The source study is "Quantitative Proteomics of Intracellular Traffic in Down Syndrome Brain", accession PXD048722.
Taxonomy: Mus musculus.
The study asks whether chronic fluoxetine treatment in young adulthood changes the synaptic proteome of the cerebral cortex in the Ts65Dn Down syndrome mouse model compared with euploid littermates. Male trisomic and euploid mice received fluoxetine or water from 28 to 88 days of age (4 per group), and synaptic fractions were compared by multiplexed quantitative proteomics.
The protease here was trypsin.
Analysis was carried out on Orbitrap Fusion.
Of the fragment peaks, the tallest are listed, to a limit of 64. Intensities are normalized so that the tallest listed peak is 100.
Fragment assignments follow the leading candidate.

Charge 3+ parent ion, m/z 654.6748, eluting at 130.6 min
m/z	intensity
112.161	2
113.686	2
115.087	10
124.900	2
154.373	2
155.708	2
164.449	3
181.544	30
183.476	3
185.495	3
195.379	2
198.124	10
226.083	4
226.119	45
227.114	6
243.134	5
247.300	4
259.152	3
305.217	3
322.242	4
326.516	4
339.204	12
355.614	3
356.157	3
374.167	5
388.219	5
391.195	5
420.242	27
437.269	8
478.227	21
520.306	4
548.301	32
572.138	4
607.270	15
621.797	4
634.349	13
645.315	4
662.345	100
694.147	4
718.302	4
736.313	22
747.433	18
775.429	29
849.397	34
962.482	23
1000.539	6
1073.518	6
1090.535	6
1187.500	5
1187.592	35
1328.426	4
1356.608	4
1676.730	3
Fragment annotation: 198.124 is int(PQ-CO), 226.119 is int(PQ), 243.134 is int(LE), 305.217 is cleaved tag, 339.204 is int(LPQ), 374.167 is y3-NH3+, 391.195 is y3+, 420.242 is b1+, 478.227 is y4+, 520.306 is a2+, 548.301 is b2+, 607.270 is y5+, 634.349 is a3+, 645.315 is b3-NH3+, 662.345 is b3+, 718.302 is y6-H2O+, 736.313 is y6+, 747.433 is a4+, 775.429 is b4+, 849.397 is y7+, 962.482 is y8+, 1000.539 is b6+, 1073.518 is y9-NH3+, 1090.535 is y9+, 1187.592 is y10+
Match: (tmtpro)-DQNLPQILEESRSE
Confidence in the match: high
PTMs: a TMTpro tag on the N-terminus | Backbone bonds with an ion: 11 of 13 | From protein: Contactin-associated protein 1 (Cntnap1, O54991) | Protein positions: 1372-1385 | Observed mass: 1961.003 Da | Residues the ladder does not order: R12-E14